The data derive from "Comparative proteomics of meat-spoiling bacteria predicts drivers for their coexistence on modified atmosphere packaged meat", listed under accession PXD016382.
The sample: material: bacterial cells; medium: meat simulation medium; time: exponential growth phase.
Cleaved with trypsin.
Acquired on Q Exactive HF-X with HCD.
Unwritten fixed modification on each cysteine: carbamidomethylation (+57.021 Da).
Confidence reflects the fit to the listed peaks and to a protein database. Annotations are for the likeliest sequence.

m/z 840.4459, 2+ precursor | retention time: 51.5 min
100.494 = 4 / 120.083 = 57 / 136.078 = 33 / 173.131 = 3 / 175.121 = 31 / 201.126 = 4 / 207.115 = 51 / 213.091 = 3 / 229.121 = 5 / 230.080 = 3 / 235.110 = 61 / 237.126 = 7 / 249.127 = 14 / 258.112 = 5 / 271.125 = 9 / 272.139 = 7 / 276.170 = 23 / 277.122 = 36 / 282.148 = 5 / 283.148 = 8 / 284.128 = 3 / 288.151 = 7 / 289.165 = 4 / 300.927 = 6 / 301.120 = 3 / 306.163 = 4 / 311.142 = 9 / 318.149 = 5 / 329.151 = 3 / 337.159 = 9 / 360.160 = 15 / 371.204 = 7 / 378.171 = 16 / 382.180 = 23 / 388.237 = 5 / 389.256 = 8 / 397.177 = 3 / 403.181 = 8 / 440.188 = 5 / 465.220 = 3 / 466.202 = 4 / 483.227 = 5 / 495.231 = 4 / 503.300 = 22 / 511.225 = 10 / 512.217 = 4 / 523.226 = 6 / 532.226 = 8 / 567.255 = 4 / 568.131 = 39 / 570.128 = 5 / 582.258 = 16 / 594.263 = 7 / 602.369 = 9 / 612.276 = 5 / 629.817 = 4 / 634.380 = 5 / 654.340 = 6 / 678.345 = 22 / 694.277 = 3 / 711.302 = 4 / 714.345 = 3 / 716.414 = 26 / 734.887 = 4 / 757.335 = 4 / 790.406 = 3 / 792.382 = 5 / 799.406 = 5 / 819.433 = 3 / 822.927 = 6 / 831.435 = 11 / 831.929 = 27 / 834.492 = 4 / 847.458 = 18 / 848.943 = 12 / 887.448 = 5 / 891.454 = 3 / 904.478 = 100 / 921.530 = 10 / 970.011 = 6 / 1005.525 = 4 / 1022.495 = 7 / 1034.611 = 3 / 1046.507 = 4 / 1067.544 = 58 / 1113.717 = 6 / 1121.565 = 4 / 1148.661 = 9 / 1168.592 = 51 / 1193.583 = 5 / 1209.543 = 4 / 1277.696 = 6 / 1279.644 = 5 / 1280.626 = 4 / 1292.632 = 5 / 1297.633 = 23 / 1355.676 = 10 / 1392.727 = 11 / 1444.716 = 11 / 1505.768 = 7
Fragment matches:
175.121: y1 +R
289.165: y2 +N
388.237: y3 +V
634.380: y5 +FV
834.492: y7 +SL
921.530: y8 +S
1034.611: y9 +L
1148.661: y10 +N
1277.696: y11 +E
1392.727: y12 +D
288.151: b2 +MR
403.181: b3 +D
532.226: b4 +E
1046.507: b9
1193.583: b10 +F
1292.632: b11 +V
1505.768: b13 +VN
272.139: y2-NH3
371.204: y3-NH3
271.125: b2-NH3
831.435: parent-H2O(2+)
831.929: parent-NH3(2+)
120.083: immonium F
Best hit: MRDENLSSLFVVNR [0.99]
Mods: none; Chemical formula: C71H118N22O23S; Precursor mass error: +18.5 ppm; Bonds covered: 11 of 13; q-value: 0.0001; Protein match: Quaternary amine transport ATP-binding protein (RAK27_16970, A0AAW9KDZ1); Residues: 299-312
Looks chimeric with: AYFETYGMNVNITR/2 at m/z 839.91, with b2 235.110, y2 276.170, b3 382.180, y3 389.256, y4 503.300, b4 511.225, y5 602.369, b5 612.276, y6 716.414, y7 847.458, y8 904.478, y9 1067.544, y10 1168.592, y11 1297.633, y12 1444.716